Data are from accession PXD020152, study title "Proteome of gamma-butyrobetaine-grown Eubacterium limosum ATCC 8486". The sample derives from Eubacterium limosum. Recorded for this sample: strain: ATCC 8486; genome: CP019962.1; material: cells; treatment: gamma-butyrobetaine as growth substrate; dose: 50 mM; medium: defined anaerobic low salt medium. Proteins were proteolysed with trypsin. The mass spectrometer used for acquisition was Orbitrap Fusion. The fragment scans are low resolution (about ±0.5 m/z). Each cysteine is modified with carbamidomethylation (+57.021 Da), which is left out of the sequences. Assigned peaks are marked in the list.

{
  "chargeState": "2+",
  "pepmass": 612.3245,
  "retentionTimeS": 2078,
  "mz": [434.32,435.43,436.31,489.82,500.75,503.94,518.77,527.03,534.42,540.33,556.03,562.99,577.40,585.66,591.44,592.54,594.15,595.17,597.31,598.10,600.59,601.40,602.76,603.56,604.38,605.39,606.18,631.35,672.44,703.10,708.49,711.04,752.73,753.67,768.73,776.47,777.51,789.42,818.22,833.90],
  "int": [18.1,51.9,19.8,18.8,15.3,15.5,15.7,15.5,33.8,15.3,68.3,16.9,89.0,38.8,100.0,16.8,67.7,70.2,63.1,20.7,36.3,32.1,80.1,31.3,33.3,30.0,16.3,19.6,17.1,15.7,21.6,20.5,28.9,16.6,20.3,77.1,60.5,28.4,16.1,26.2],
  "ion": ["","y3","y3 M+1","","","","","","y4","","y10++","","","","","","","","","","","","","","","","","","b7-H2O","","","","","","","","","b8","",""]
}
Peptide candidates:
* IGGDEFAVFLR, probability 99%
Modified residues: none
Calculated mass: 1222.6346 Da
Precursor mass error: -0.1 ppm
Share of listed intensity explained: 16%
Measured neutral mass: 1222.634 Da